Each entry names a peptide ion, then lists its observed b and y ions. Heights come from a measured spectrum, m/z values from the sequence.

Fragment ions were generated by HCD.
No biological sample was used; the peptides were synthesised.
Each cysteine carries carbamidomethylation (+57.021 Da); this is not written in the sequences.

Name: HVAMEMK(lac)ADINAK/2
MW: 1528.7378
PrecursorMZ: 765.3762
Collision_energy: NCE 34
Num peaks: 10
147.1128 320 y1
218.1499 88 y2
237.1346 999 b2
316.1741 34 y6^2
332.1928 389 y3
445.2769 268 y4
962.4976 32 y8
1222.5806 77 y10
1312.6024 99 b11
1383.6395 70 b12

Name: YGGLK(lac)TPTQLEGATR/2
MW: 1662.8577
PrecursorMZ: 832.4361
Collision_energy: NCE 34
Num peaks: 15
175.1190 131 y1
221.0921 44 b2
278.1135 280 b3
391.1976 32 b4
404.2252 128 y4
486.7591 22 y9^2
533.2678 40 y5
566.3058 14 b10^2
591.3137 25 b5
646.3519 74 y6
774.4105 46 y7
875.4581 44 y8
972.5109 999 y9
1073.5586 447 y10
1273.6747 199 y11

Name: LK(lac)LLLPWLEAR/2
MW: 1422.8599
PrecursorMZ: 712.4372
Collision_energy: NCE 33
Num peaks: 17
175.1190 52 y1
246.1561 92 y2
314.2074 622 b2
375.1987 23 y3
386.2110 16 y6^2
427.2915 510 b3
442.7531 2 y7^2
488.2827 20 y4
540.3755 124 b4
653.4596 13 b5
655.8952 2 y10^2
674.3621 30 y5
771.4148 999 y6
884.4988 359 y7
997.5829 506 y8
1110.6670 838 y9
1310.7831 20 y10

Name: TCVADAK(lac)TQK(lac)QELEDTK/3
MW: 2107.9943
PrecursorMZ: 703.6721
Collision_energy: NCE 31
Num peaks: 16
147.1128 826 y1
248.1605 906 y2
363.1874 771 y3
492.2300 999 y4
595.7986 771 y9^2
605.3141 420 y5
646.3224 450 y10^2
734.3567 500 y6
839.4125 56 y13^2
862.4153 451 y7
873.9144 279 b14^2
1062.5314 781 y8
1190.5900 128 y9
1247.5936 128 b10
1291.6376 157 y10
1491.7537 19 y11

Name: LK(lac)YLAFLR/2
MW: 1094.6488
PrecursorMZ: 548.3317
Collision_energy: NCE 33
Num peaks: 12
175.1190 93 y1
288.2030 27 y2
314.2074 230 b2
435.2714 53 y3
461.2758 4 b7^2
477.2708 74 b3
491.7896 20 y7^2
506.3085 158 y4
590.3548 3 b4
619.3926 286 y5
782.4559 999 y6
982.5720 159 y7

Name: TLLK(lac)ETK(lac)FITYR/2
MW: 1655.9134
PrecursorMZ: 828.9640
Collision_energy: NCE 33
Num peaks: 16
175.1190 252 y1
215.1390 539 b2
328.2231 53 b3
338.1823 102 y2
439.2299 262 y3
528.3392 43 b4
552.3140 133 y4
553.3106 23 b8^2
660.3765 31 b10^2
665.3561 53 y9^2
699.3824 261 y5
899.4985 223 y6
1000.5462 629 y7
1129.5887 999 y8
1329.7048 694 y9
1442.7889 330 y10

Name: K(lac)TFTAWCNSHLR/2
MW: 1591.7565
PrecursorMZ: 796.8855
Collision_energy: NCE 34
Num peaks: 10
175.1190 803 y1
288.2030 379 y2
302.1711 999 b2
425.2619 303 y3
449.2395 533 b3
512.2939 404 y4
550.2871 99 b4
621.3243 75 b5
626.3369 557 y5
807.4036 60 b6